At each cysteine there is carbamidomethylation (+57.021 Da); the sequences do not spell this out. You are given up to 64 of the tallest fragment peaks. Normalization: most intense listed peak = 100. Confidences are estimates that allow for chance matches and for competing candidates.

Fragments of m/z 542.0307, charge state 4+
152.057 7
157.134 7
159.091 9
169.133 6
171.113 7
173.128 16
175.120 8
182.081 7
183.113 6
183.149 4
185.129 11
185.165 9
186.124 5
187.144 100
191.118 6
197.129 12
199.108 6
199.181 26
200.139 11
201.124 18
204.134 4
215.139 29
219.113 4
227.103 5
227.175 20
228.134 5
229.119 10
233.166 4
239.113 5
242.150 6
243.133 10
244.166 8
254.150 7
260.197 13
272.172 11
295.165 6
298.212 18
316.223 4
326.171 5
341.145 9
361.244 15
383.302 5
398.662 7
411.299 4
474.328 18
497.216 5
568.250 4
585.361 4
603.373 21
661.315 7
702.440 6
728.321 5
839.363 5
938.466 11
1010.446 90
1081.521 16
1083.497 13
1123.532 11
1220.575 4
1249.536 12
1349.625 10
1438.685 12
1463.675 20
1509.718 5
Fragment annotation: 260.197 (y2 +LK); 361.244 (y3 +T); 474.328 (y4 +I); 603.373 (y5 +E); 702.440 (y6 +V); 215.139 (b2 +TI); 1010.446 (b9); 1123.532 (b10 +I); 1220.575 (b11 +P); 1349.625 (b12 +E); 1463.675 (b13 +N); 585.361 (y5-H2O); 197.129 (b2-H2O); 187.144 (a2); 173.128 (LS-CO internal); 183.113 (LS-H2O internal); 199.108 (PE-CO internal); 199.181 (IL-CO internal); 201.124 (LS internal); 227.103 (PE internal); 227.175 (IL internal); 229.119 (VE internal); 243.133 (EI internal); 341.145 (PEN internal)
Rank 1: TILSNQTVDIPENVEITLK + a calcium ion in place of two protons (+37.947 Da) (site open)
Reliability: 0.90
Observed mass: 2164.094 Da

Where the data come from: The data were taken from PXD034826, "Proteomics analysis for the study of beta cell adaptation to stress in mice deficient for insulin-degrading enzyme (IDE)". The origin of the sample is Mus musculus. The study asks how deficiency of insulin-degrading enzyme (IDE) affects protein homeostasis and the unfolded protein response in pancreatic beta cells. Islets from three IDE knockout and three wild-type non-obese diabetic (NOD) mice were compared by label-free proteomics, each sample injected three times. Conditions of this sample: strain: NOD; material: pancreatic islets. Digest: trypsin. Instrument: timsTOF. Where isotope peaks gave a fragment's charge, it was converted to its singly charged m/z.